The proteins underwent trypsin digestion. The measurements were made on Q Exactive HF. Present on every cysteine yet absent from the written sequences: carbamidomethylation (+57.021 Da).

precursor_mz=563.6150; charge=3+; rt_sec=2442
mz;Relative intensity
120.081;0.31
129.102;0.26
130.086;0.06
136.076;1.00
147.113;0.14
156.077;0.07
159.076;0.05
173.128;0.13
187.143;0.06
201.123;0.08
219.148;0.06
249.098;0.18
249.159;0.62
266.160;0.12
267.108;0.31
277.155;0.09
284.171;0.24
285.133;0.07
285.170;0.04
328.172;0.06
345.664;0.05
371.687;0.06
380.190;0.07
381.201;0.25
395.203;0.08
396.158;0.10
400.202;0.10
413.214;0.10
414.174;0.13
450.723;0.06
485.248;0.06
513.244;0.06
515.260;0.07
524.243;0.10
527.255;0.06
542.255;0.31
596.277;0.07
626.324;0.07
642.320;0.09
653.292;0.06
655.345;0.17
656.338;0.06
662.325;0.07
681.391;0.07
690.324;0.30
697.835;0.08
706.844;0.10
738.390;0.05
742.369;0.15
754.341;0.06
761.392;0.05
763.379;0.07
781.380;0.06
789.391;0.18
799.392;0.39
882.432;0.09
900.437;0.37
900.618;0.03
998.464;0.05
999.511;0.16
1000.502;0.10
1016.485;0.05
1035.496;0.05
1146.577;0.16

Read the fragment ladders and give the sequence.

The precursor at m/z 563.6150, charge 3+, has a neutral mass of 1687.823 Da.

From a start of water plus a proton (19.018), the y ions read from the C-terminal end:
y1 147.113: +128.095 = K
y2 284.171: +137.058 = H
y3 413.214: +129.043 = E
y4 542.255: +129.041 = E
y5 655.345: +113.090 = L/I
y6 742.369: +87.024 = S
y7 799.392: +57.023 = G
y8 900.437: +101.045 = T
y9 999.511: +99.074 = V
y10 1146.577: +147.066 = F
What remains between the final y ion and the whole peptide (MH+)? 542.25 = an unassigned stretch

b ladder as read from the N-terminus, with a proton (1.007) as the base:
b2 277.155: +276.148 = perhaps L/I + Y (order unknown)
b 690.324: +413.169 = an unassigned stretch
b 789.391: +99.067 = V

b 277.155 plus y 1146.577 differs from the neutral mass plus two protons by 266.11 = perhaps E + H (order unknown)

Result: [gap 276.148][gap 266.11]FVTGSLEEHK, incomplete where a mass is shown. I and L are not distinguished.

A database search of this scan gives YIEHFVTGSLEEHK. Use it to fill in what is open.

YI weighs 276.147, for the gap of 276.148.
EH weighs 266.102, for the gap of 266.11.
Calculated mass 1687.821 Da; observed 1687.823 Da.

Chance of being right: 99%
Labelled peaks: y1 = 147.113, y2 = 284.171, y3 = 413.214, y4 = 542.255, y5 = 655.345, y5^2 = 328.172, y6 = 742.369, y6^2 = 371.687, y7 = 799.392, y7^2 = 400.202, y8 = 900.437, y8^2 = 450.723, y9 = 999.511, y10 = 1146.577, y11^2 = 642.320, y12^2 = 706.844, y13^2 = 763.379, b2 = 277.155, b5 = 690.324, b5^2 = 345.664, b6 = 789.391, b6^2 = 395.203, y1-H2O = 129.102, y1-NH3 = 130.086, y2-H2O = 266.160, y4-H2O = 524.243, y7-H2O = 781.380, y8-H2O = 882.432, y12-H2O^2 = 697.835, b9-H2O = 1016.485, a2 = 249.159, a5 = 662.325, a6 = 761.392, internal TG = 159.076, internal VT-CO = 173.128, internal VT = 201.123, internal EH-H2O = 249.098, internal EH = 267.108, internal HF = 285.133, internal IEH = 380.190, internal EHF = 414.174, internal HFVT = 485.248, internal EHFV = 513.244, immonium F = 120.081, immonium Y = 136.076